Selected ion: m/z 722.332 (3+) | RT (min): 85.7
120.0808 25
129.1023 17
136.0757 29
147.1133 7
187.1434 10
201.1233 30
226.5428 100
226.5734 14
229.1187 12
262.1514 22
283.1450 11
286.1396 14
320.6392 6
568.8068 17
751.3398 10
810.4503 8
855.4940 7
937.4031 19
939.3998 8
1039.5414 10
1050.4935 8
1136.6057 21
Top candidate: DLGYFFEDKLGEGSVMDSR
Confidence: good, 90%
Other possibilities: none found
Mods: none
Share of listed intensity explained: 42%
Bond coverage: 6 of 18
Order taken from the database: D1-L2, Y4-K9, G11-E12, G13-D17, S18-R19
Matched peaks: 262.1514 y2, 751.3398 y7, 937.4031 y9, 1050.4935 y10, 229.1187 b2, 286.1396 b3, 201.1233 a2, 120.0808 F immonium, 136.0757 Y immonium

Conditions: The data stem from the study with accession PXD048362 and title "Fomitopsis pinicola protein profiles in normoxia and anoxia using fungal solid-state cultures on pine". This sample is of Fomitopsis pinicola origin. Digested with trypsin. Spectra were acquired on Orbitrap Exploris 480.